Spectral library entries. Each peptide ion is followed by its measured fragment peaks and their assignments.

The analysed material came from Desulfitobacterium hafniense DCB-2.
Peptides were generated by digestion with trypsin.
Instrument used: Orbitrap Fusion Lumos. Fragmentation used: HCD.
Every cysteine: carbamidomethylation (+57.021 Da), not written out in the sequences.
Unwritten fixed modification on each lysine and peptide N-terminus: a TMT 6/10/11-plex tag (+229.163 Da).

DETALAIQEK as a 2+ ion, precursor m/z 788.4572
* 101.228;3
* 109.453;3
* 110.072;13
* 113.475;3
* 114.600;4
* 133.504;3
* 136.076;8
* 136.526;5
* 136.583;4
* 143.971;4
* 145.636;4
* 149.583;4
* 162.959;4
* 169.931;5
* 173.150;9
* 175.120;7
* 178.250;48
* 178.256;31
* 186.153;9
* 188.160;5
* 193.892;5
* 201.088;4
* 211.048;5
* 230.171;100 intact tag
* 247.197;6
* 247.944;5
* 259.197;5
* 259.667;5
* 273.213;12
* 287.193;7
* 293.750;6
* 293.859;5
* 295.312;5
* 308.224;5
* 319.053;6
* 333.190;6
* 345.199;33 b(1)+
* 376.277;28 y(1)+
* 388.241;9
* 446.246;17 a(2)+
* 459.314;8
* 474.242;21 b(2)+
* 487.311;15 y(2)-H2O+
* 493.595;5
* 505.322;16 y(2)+
* 531.265;6
* 547.293;10 a(3)+
* 557.280;5 b(3)-H2O+
* 563.812;6
* 575.291;20 b(3)+
* 602.337;60
* 618.335;7 a(4)+
* 633.378;20 y(3)+
* 646.327;48 b(4)+
* 673.374;15
* 706.860;5
* 716.418;19
* 731.419;10 a(5)+
* 746.464;14 y(4)+
* 759.412;40 b(5)+
* 817.504;16 y(5)+
* 830.449;44 b(6)+
* 847.678;7
* 930.583;10 y(6)+
* 943.533;17 b(7)+
* 1071.593;11 b(8)+
* 1396.265;6
* 1417.774;7
* 1420.784;8
Certainty: almost certain, 99%